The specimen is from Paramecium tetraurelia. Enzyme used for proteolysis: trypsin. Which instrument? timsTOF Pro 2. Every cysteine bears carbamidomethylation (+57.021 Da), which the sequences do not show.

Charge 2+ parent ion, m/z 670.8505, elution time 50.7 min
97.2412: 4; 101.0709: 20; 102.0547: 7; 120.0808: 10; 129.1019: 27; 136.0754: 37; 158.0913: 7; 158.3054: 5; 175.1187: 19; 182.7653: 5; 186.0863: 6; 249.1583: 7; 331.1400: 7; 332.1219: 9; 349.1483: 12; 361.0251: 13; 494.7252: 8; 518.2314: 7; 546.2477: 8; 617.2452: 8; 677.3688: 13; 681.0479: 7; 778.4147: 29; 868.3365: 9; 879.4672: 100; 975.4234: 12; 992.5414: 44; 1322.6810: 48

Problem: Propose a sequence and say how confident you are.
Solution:
* QGYITTNQFLR (near certain)

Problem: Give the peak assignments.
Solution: {"101.0709": "a1", "120.0808": "imm. F", "136.0754": "imm. Y", "158.0913": "a2", "175.1187": "y1", "186.0863": "b2", "331.1400": "b3-H2O", "332.1219": "b3-NH3", "349.1483": "b3", "546.2477": "b5-NH3", "677.3688": "y5", "778.4147": "y6", "879.4672": "y7", "992.5414": "y8"}

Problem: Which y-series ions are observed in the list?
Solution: y1, y5, y6, y7 and y8.